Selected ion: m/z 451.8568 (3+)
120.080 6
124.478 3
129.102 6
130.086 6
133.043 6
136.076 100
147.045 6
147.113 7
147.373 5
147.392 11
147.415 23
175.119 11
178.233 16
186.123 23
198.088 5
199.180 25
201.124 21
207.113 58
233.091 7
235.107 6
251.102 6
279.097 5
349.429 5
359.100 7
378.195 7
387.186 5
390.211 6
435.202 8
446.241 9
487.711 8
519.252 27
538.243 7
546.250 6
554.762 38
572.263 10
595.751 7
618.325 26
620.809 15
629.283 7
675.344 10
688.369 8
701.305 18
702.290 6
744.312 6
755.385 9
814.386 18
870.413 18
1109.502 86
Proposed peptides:
1. YDTC[Carbamidomethyl]IEHC[Carbamidomethyl]QK (prob. 0.99)
Modified residues: carbamidomethylation on C4 and carbamidomethylation on C8; Chemical formula: C55H84N16O20S2; Calculated monoisotopic mass: 1352.5489 Da; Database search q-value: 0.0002; Residues whose order the peaks leave open: C8-Q9
Fragment annotation: y1-H2O+ (129.102), y1-NH3+ (130.086), imm C(cam) (133.043), imm Y (136.076), y1+ (147.113), a2+ (251.102), b2+ (279.097), y3+ (435.202), y7++ (487.711), y8++ (538.243), y4+ (572.263), y9++ (595.751), y5+ (701.305), y6+ (814.386)

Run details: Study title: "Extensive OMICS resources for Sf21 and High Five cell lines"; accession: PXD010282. Species listed for the study: Spodoptera frugiperda and Trichoplusia ni. Sample conditions: strain: High Five; material: cells; extract: tryptic peptides, high pH reversed-phase prefractionated; method: MaxQuant Andromeda peak list, HCD FTMS. For digestion, trypsin was used. Where isotope peaks gave a fragment's charge, it was converted to its singly charged m/z.